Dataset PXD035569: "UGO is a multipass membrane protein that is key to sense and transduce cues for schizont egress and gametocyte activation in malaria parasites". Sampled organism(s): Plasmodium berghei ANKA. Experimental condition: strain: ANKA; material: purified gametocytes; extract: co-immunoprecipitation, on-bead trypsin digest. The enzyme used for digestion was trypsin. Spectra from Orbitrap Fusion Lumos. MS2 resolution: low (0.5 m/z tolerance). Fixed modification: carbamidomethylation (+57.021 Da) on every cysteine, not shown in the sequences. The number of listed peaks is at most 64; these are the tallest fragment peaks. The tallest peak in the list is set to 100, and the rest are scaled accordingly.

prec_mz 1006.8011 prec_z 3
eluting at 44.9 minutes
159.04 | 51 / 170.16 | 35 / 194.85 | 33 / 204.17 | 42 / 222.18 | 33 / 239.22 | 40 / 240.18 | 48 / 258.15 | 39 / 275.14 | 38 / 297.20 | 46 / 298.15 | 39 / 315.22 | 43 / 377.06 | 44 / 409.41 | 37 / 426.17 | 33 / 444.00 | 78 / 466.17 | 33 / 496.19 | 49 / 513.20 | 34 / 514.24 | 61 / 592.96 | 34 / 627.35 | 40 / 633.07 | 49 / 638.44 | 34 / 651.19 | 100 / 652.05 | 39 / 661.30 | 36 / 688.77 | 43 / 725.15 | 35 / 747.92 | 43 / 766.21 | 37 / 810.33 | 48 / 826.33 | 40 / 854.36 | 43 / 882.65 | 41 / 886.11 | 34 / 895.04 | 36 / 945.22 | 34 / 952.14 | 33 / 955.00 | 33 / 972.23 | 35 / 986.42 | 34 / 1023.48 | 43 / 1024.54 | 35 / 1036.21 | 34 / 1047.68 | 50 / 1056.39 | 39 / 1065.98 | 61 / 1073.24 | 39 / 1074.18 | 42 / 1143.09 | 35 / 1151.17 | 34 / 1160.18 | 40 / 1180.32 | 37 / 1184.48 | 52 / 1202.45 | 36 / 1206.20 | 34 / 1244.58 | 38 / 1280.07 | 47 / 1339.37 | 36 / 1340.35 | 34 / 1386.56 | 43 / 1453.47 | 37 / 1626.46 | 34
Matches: {"EKWQQGNTFTCSVLHEGLHN(deam)HHTEK": "95%"}
PTMs: deamidation on N20 | Molecular formula: C130H192N40O42S | Error: -0.8 ppm | Matched intensity: 27% | Cleavages seen: 11 of 24 | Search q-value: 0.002
Explained peaks: 651.19 (y5), 444.00 (b3), 514.24 (y4), 1184.48 (b20^2), 159.04 (imm(W)), 377.06 (y3), 1160.18 (y20^2), 1073.24 (y9), 652.05 (y5 13C), 258.15 (b2), 766.21 (y6), 1339.37 (y11), 1202.45 (y10), 972.23 (b8), 1340.35 (y11 13C)